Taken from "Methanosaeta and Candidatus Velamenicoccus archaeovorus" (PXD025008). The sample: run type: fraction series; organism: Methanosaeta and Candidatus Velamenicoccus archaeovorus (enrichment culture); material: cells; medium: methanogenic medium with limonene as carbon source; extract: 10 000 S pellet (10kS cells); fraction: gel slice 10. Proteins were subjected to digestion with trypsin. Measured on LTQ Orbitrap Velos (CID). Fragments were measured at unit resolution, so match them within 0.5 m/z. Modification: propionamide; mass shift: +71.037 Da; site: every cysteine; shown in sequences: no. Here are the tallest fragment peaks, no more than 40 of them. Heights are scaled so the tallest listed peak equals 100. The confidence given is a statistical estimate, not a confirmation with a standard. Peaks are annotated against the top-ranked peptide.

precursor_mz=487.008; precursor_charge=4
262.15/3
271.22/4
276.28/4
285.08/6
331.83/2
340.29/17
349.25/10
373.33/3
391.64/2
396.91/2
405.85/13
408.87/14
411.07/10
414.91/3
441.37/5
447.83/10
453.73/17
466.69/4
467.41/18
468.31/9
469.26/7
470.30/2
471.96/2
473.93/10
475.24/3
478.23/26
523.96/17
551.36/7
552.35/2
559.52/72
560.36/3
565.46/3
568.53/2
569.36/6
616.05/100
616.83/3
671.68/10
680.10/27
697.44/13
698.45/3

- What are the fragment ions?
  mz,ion
262.15,y2 +DK
408.87,y7²⁺
523.96,y9²⁺ +DD
559.52,y10²⁺ +A
616.05,y11²⁺ +L
411.07,y11³⁺
680.10,y12²⁺ +Q
453.73,y12³⁺
565.46,b10²⁺
569.36,b5-H2O
697.44,b6-H2O
698.45,b6-H2O M+1

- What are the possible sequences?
  EKDLTQLADDIKAIEDK
Confidence: 0.99